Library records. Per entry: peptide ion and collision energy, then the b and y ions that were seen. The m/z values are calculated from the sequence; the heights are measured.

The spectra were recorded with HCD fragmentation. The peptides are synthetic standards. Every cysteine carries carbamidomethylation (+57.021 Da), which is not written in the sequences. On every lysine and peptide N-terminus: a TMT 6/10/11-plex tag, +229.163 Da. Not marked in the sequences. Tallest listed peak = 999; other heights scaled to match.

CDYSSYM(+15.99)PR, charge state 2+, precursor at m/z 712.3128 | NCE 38
175.119	321	y1
272.172	494	y2
390.201	310	b1
419.207	23	y3
505.228	999	b2
668.291	276	b3
669.302	57	y5
755.323	241	b4
756.334	103	y6
842.355	620	b5
919.398	103	y7
1005.419	482	b6
1034.425	34	y8
1152.454	57	b7

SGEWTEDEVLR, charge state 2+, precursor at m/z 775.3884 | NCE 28
175.119	749	y1
288.203	80	y2
317.202	220	b1
374.224	70	b2
387.271	320	y3
503.266	460	b3
516.314	999	y4
631.341	210	y5
689.346	200	b4
760.384	100	y6
790.393	150	b5
861.431	110	y7
919.436	160	b6
1034.463	500	b7
1047.510	160	y8
1163.505	250	b8
1176.553	20	y9
1233.575	100	y10
1262.574	120	b9
1375.658	100	b10

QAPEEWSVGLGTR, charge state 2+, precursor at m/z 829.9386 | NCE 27
175.119	160	y1
333.188	60	y3
358.229	819	b1
429.266	999	b2
446.272	30	y4
503.294	100	y5
602.362	60	y6
651.328	20	y12 2+
655.361	120	b4
689.394	80	y7
784.404	230	b5
875.473	230	y8
970.483	70	b6
1004.516	110	y9
1057.515	60	b7
1156.584	60	b8
1213.605	50	b9
1230.611	390	y11
1301.648	200	y12
1326.689	30	b10

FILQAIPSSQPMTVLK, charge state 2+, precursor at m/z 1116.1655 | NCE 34
376.276	260	y1
377.239	260	b1
489.360	220	y2
490.323	390	b2
588.428	100	y3
603.407	330	b3
658.876	30	y10 2+
689.476	90	y4
731.465	490	b4
802.502	999	b5
820.516	10	y5
915.586	919	b6
917.569	410	y6
1045.628	40	y7
1099.671	20	b8
1132.660	40	y8
1186.703	20	b9
1219.692	40	y9
1314.762	60	b10
1316.745	889	y10
1429.829	80	y11
1500.866	50	y12
1628.924	30	y13

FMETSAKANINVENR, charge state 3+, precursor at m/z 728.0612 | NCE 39
175.119	714	y1
289.162	999	y2
377.239	642	b1
418.204	119	y3
508.279	309	b2
517.273	119	y4
627.352	380	b7 2+
631.316	190	y5
637.322	333	b3
643.873	48	y9 2+
662.870	214	b8 2+
679.391	71	y10 2+
719.892	642	b9 2+
722.907	119	y11 2+
738.369	166	b4
744.400	143	y6
773.431	190	y12 2+
776.434	166	b10 2+
825.401	166	b5
833.455	404	b11 2+
837.952	95	y13 2+
858.443	143	y7
882.990	95	b12 2+
896.439	95	b6
903.472	143	y14 2+
929.480	190	y8
947.511	71	b13 2+
1004.532	166	b14 2+